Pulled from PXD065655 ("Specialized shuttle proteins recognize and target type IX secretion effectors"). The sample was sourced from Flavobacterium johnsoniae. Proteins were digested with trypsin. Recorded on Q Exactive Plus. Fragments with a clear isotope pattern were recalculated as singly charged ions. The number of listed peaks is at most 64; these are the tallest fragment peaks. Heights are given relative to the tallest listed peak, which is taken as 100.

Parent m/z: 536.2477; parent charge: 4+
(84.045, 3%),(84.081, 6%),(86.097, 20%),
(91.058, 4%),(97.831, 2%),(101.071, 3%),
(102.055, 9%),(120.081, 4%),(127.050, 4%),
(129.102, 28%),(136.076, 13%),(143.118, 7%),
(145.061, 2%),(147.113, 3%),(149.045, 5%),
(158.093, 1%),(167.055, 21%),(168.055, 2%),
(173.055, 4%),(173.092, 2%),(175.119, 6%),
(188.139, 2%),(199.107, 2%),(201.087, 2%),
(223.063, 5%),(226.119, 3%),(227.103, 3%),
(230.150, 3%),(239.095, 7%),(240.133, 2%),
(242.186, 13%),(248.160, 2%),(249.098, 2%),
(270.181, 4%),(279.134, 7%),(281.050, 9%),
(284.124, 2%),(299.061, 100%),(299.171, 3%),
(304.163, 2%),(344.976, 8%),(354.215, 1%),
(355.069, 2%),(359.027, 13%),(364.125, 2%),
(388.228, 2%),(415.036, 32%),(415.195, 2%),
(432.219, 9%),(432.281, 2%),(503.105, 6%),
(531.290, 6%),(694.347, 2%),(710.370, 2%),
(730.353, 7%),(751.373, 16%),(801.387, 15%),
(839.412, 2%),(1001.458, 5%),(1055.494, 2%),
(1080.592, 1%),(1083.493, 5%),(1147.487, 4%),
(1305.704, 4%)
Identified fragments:
- 175.12: y1
- 304.16: y2
- 432.22: y3
- 531.29: y4
- 694.35: y5
- 751.37: y6
- 158.09: y1-NH3
- 415.20: y3-NH3
- 249.10: b2-NH3
- 364.13: b3-NH3
- 1001.46: b8-NH3
- 1147.49: b9-H2O
- 101.07: a1
- 84.05: immonium E-H2O
- 102.06: immonium E
- 120.08: immonium F
- 136.08: immonium Y
Sequences that fit:
#1 QHDFFK[Carbamidomethyl]SAM[Oxidation]PEGYVQER - 15%
#2 QHDFFKSAM[Oxidation]PE[Carbamidomethyl]GYVQER - 10%
#3 QHD[Carbamidomethyl]FFKSAM[Oxidation]PEGYVQER - 5%
Observed mass: 2140.962 Da